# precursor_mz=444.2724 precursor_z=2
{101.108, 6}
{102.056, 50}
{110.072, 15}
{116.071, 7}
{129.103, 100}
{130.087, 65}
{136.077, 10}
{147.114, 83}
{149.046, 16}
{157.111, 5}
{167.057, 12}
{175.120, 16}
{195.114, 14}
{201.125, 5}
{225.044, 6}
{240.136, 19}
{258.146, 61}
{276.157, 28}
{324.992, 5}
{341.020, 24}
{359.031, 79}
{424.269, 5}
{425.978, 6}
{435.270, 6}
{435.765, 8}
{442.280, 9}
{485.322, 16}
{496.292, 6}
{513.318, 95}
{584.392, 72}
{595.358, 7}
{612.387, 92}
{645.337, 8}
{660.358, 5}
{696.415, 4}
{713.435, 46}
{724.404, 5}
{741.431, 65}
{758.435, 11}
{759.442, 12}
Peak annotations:
147.114,y1
276.157,y2
442.280,b4
513.318,b5
612.387,b6
741.431,b7
129.103,y1-H2O
130.087,y1-NH3
258.146,y2-H2O
424.269,b4-H2O
496.292,b5-NH3
595.358,b6-NH3
724.404,b7-NH3
485.322,a5
584.392,a6
713.435,a7
435.270,prec-H2O++
101.108,imm(K)
102.056,imm(E)
Candidate: RIATAVEK
Estimated confidence: confident
Modified residues: none
Formula: C38H70N12O12
Calculated monoisotopic mass: 886.5236 Da
Precursor mass error: +7.5 ppm
Bond coverage: 4 of 7
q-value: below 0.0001
Measured neutral mass: 886.530 Da

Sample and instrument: Organism: Bombyx mori. Sample details: material: whole animal; time: egg, freshly laid (white); stage: egg. The peptides result from digestion with trypsin. Fragmentation: HCD; instrument: Orbitrap Exploris 480.